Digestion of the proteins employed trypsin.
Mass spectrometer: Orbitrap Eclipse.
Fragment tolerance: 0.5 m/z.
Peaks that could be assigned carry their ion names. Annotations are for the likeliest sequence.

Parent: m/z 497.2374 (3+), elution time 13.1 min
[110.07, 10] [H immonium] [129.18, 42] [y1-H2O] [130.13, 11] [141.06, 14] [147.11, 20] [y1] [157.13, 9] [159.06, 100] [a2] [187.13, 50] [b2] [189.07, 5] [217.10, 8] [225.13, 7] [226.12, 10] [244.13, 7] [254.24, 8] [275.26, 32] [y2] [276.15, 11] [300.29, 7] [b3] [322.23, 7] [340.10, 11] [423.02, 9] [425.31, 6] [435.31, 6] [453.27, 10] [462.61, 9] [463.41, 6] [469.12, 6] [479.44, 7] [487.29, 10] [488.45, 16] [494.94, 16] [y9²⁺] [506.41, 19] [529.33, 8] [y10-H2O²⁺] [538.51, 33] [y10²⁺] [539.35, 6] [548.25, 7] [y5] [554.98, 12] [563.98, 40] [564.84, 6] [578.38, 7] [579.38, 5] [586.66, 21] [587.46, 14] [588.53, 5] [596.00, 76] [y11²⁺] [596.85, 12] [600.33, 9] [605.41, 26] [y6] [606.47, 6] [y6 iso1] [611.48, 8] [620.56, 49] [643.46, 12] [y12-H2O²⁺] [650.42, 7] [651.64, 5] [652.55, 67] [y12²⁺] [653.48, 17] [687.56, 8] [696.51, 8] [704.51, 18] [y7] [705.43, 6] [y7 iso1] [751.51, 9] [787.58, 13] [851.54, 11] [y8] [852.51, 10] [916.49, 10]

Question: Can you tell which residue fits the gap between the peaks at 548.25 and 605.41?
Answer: The spacing comes out at 57.16. That corresponds to glycine (G), residue mass 57.02.

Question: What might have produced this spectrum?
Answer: DALDSHM[Oxidation]VGGTDKK (confidence 99%)

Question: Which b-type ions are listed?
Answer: b2 and b3.